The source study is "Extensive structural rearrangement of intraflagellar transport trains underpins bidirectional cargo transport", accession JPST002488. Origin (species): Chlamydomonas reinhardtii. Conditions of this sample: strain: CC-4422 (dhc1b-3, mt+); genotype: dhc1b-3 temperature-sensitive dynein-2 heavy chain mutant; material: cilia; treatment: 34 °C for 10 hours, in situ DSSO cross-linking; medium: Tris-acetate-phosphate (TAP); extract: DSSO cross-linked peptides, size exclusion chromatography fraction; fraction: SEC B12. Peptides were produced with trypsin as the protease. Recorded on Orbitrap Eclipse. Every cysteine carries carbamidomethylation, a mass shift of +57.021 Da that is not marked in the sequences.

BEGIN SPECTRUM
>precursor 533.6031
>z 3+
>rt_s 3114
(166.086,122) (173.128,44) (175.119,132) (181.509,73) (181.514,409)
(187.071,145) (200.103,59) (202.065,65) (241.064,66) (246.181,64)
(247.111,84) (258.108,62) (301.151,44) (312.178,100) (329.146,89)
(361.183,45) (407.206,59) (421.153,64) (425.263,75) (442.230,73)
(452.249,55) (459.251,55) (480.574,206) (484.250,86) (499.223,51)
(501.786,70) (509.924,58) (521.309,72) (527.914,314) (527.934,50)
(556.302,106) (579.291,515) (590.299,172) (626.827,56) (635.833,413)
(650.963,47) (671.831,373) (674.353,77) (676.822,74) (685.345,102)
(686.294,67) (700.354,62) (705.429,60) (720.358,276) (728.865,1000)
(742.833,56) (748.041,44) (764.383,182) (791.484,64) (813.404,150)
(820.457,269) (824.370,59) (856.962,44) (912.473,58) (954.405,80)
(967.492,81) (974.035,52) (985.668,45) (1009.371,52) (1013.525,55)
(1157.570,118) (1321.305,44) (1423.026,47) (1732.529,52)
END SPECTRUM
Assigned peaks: 175.12 y1, 187.07 internal GE, 200.10 b3, 258.11 internal QE, 301.15 a4, 312.18 y2, 329.15 b4, 407.21 y6^2, 425.26 y3, 442.23 b5, 509.92 y14^3, 556.30 y4, 579.29 y10^2, 626.83 y11-H2O^2, 635.83 y11^2, 685.35 y5, 700.35 y12^2, 720.36 y13-NH3^2, 728.87 y13^2, 764.38 y14^2, 813.40 y6, 912.47 y7, 1013.53 y8, 1157.57 y10
Best candidate: AAGELGSTVQEMLHR
Probability correct: 99%
Mass error: -0.5 ppm; Cleavages seen: 13 of 14; Protein's organism: Chlamydomonas reinhardtii